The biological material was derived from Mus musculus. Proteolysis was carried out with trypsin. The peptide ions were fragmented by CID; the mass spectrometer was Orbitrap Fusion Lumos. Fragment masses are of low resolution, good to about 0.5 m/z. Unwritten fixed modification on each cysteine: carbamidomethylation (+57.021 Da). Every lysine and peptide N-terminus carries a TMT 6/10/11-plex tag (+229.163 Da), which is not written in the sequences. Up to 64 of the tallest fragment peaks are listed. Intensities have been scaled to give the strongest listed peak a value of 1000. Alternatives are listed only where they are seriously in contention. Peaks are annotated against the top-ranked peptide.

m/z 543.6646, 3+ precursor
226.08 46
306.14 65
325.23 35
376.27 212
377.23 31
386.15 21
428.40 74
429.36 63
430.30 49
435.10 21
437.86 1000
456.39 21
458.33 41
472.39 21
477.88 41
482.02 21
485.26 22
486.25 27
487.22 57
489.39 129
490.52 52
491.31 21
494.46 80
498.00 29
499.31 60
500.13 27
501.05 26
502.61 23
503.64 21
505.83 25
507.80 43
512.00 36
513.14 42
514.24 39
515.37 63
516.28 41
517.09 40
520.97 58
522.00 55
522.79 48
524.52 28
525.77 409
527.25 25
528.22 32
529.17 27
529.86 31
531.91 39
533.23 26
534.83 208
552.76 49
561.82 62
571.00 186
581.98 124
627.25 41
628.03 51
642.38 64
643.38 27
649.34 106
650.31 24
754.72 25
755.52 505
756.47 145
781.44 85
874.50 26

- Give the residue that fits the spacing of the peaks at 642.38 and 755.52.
  The residue matching the gap of 113.14 is leucine or isoleucine (L/I), residue mass 113.08.

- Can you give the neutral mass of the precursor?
  Taking the proton mass 1.00728 off the m/z and then multiplying by 3 gives 1627.972 Da.

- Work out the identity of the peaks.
  376.27,y1+
489.39,y2+
649.34,y3+
874.50,y5+
437.86,y5++
494.46,y6++
642.38,b4+
755.52,b5+
571.00,b8++
377.23,y1+ M+1
490.52,y2+ M+1
643.38,b4+ M+1
650.31,y3+ M+1
756.47,b5+ M+1

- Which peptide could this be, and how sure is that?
  VLAELPQCLK - 98%

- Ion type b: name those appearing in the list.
  b4, b5 and b8.

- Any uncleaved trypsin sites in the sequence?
  No missed cleavages.